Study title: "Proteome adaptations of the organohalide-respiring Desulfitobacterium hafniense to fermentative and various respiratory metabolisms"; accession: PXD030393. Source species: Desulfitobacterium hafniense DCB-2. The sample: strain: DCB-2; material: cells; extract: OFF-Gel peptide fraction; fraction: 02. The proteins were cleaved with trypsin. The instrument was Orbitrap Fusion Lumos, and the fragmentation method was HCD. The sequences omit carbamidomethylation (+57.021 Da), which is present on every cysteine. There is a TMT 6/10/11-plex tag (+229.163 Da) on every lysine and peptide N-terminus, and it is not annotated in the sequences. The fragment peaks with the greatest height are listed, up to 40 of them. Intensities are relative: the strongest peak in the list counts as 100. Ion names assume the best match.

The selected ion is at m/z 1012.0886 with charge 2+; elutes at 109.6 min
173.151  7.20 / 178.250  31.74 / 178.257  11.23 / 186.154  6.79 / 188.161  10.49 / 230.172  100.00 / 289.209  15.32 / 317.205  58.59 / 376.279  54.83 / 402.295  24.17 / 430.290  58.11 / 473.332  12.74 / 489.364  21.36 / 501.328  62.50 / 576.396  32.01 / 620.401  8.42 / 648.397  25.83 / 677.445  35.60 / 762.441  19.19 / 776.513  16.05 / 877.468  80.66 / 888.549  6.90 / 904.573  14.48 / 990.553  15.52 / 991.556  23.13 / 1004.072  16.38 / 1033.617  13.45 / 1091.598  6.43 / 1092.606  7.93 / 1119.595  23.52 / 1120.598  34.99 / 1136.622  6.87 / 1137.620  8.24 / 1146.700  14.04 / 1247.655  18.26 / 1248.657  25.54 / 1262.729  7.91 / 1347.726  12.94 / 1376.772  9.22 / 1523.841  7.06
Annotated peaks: [(376.279, "y1"), (489.364, "y2"), (576.396, "y3"), (677.445, "y4"), (776.513, "y5"), (904.573, "y6"), (1033.617, "y7"), (1146.700, "y8"), (317.205, "b1"), (430.290, "b2"), (501.328, "b3"), (648.397, "b4"), (762.441, "b5"), (877.468, "b6"), (990.553, "b7"), (1119.595, "b8"), (1247.655, "b9"), (289.209, "a1"), (402.295, "a2"), (473.332, "a3"), (620.401, "a4"), (1091.598, "a8"), (230.172, "intact tag"), (1092.606, "a8 M+1"), (1248.657, "b9 M+1")]
Peptide: SLAFNDLEQVTSLK
Est. probability: 99%
Not ruled out: none
Calculated mass: 2022.1403 Da
Share of listed intensity explained: 79%
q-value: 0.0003
Organism: Desulfitobacterium hafniense
Precursor neutral mass: 2022.163 Da
Residues the ladder does not order: none